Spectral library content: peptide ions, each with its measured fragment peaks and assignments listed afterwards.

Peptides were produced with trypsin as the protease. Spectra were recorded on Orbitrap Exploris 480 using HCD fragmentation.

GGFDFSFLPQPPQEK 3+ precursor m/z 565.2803
BEGIN PEAKS
101.071 <6> (immonium Q)
102.055 <4> (immonium E)
110.072 <4>
115.087 <17>
116.071 <3>
120.081 <74> (immonium F)
129.103 <6> (y1-H2O)
130.087 <3> (y1-NH3)
136.076 <7>
143.118 <2>
147.113 <5> (y1)
155.082 <2>
166.087 <2>
171.077 <2>
173.129 <3>
175.120 <3>
177.103 <11> (internal-GF-CO)
198.124 <9> (internal-PQ-CO)
201.124 <4>
205.098 <5> (internal-GF)
207.114 <5> (internal-FS-CO)
217.098 <4> (internal-FS-H2O)
223.108 <3>
226.119 <28> (internal-PQ)
229.156 <2>
233.166 <3>
235.108 <12> (internal-FS)
258.146 <2> (y2-H2O)
262.120 <3> (b3)
263.104 <8> (internal-FD)
276.156 <3> (y2)
299.664 <7> (y5^2+)
320.125 <3> (internal-GFD)
323.172 <3> (internal-PQP)
332.125 <5> (internal-DFS-H2O)
350.136 <2> (internal-DFS)
364.167 <6>
377.147 <6> (b4)
387.189 <3> (y3-NH3)
403.707 <5> (y7-NH3^2+)
412.220 <14> (y7^2+)
445.210 <2>
446.168 <2>
452.216 <5> (internal-PPQE)
461.184 <2>
470.226 <7>
479.194 <7>
496.222 <3> (a5)
501.268 <14> (y4)
524.215 <3> (b5)
576.210 <3>
580.311 <6> (y5-H2O)
593.238 <4> (b6-H2O)
598.322 <100> (y5)
611.247 <3> (b6)
708.374 <2> (y6-H2O)
709.353 <4> (y6-NH3)
740.308 <3> (b7-H2O)
758.318 <3> (b7)
788.396 <6>
823.434 <27> (y7)
853.391 <2> (b8-H2O)
871.401 <2> (b8)
936.518 <3> (y8)
END PEAKS
ID confidence: high, 99%

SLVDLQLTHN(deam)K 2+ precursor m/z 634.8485
BEGIN PEAKS
101.071 <9> (immonium Q)
120.081 <10>
127.087 <12>
129.103 <6> (y1-H2O)
136.076 <34>
143.082 <8>
143.118 <14>
155.082 <18>
157.098 <12>
169.134 <12>
171.077 <24>
173.129 <63> (a2)
193.098 <56>
201.124 <51> (b2)
221.093 <10>
228.135 <10>
254.151 <8>
262.141 <8> (y2)
268.130 <6>
280.136 <7>
285.120 <20>
285.157 <8>
315.673 <22>
329.670 <7>
338.183 <21>
354.689 <13>
370.210 <11>
377.195 <12>
390.208 <10>
398.205 <13>
399.199 <12> (y3)
405.190 <18>
415.221 <7> (b4)
438.200 <12>
455.227 <12>
462.212 <24>
500.249 <13> (y4)
505.290 <11>
533.249 <8>
534.790 <10> (y9^2+)
562.312 <7>
590.270 <7>
613.333 <11> (y5)
618.291 <7>
630.338 <8>
651.349 <7>
658.332 <12>
675.360 <100>
691.343 <15>
708.370 <14>
724.366 <6> (y6-NH3)
741.392 <11> (y6)
746.398 <9>
762.381 <17>
779.408 <19>
786.392 <9>
803.419 <54>
854.477 <13> (y7)
902.488 <13>
969.504 <37> (y8)
982.467 <6>
999.494 <10>
1030.548 <11>
1068.572 <26> (y9)
END PEAKS
ID confidence: high, 98%

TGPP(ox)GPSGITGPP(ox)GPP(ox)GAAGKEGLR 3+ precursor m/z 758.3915
BEGIN PEAKS
112.169 <3>
112.225 <4>
127.087 <13> (internal-GP-CO)
155.082 <11> (internal-GP)
159.077 <7> (b2)
171.077 <10> (internal-P(ox)G)
175.119 <6> (y1)
177.103 <4>
256.130 <11> (b3)
268.130 <17> (internal-GPP(ox))
325.151 <6> (internal-GPP(ox)G)
345.225 <6> (y3)
369.178 <5> (b4)
381.693 <6>
426.199 <10> (b5)
439.225 <6>
474.268 <13> (y4)
486.268 <7> (y10^2+)
495.749 <4>
524.260 <5>
534.795 <48> (y11^2+)
595.612 <4>
595.945 <7>
619.829 <8> (y13^2+)
622.322 <8>
659.385 <11> (y6)
668.356 <43> (y14^2+)
673.349 <7> (y22^3+)
683.338 <4>
690.331 <4>
696.867 <16> (y15^2+)
699.696 <5>
700.032 <7>
705.701 <100> (y23^3+)
723.370 <6>
724.708 <7> (y24^3+)
730.423 <11> (y7)
747.391 <16> (y16^2+)
752.391 <5> (prec-H2O^3+)
762.380 <7> (b9-H2O)
780.391 <34> (b9)
801.459 <4> (y8)
832.444 <5> (y18^2+)
858.482 <7> (y9)
892.915 <11>
893.414 <20>
920.449 <6> (b11-H2O)
924.487 <20> (y20^2+)
938.461 <7> (b11)
952.997 <16> (y21^2+)
971.530 <44> (y10)
1000.516 <4> (y22-H2O^2+)
1001.017 <6> (y22-NH3^2+)
1009.521 <72> (y22^2+)
1034.992 <4>
1047.514 <22>
1058.048 <6> (y23^2+)
1068.583 <17> (y11)
1125.604 <15> (y12)
1205.584 <6> (b14)
1238.652 <30> (y13)
1335.705 <8> (y14)
1392.727 <6> (y15)
1493.775 <4> (y16)
END PEAKS
ID confidence: fairly high, 90%

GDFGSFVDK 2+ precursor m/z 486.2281
BEGIN PEAKS
101.071 <6>
102.055 <5>
110.072 <4>
115.087 <3>
116.071 <3>
120.081 <100> (immonium F)
120.084 <2>
127.051 <19>
127.087 <3>
129.103 <12> (y1-H2O)
130.087 <4> (y1-NH3)
136.076 <4>
143.082 <2>
143.118 <3>
145.061 <10> (a2)
147.113 <11> (y1)
155.082 <3>
156.077 <8>
157.134 <10>
159.077 <2>
171.077 <5>
171.113 <2>
173.056 <11> (b2)
175.120 <4>
177.103 <4> (internal-FG-CO)
185.129 <4>
187.072 <2>
198.124 <3>
205.098 <6> (internal-FG)
207.113 <2> (internal-SF-CO)
219.150 <2>
226.119 <6>
227.103 <2>
235.108 <8> (internal-SF)
242.114 <3>
244.130 <6> (y2-H2O)
245.114 <6> (y2-NH3)
262.140 <48> (y2)
269.161 <2>
274.119 <11>
286.119 <2>
292.130 <8> (a3)
317.183 <2>
320.125 <2> (b3)
343.198 <2> (y3-H2O)
345.225 <2>
361.209 <13> (y3)
363.204 <2>
391.198 <5> (y7-H2O^2+)
400.204 <3> (y7^2+)
411.203 <2>
416.263 <3>
429.204 <4>
468.221 <3>
471.221 <2>
508.278 <6> (y4)
510.273 <3>
595.310 <13> (y5)
634.321 <5> (y6-H2O)
652.332 <40> (y6)
659.349 <4>
698.337 <3>
786.365 <3>
799.401 <12> (y7)
END PEAKS
ID confidence: high, 99%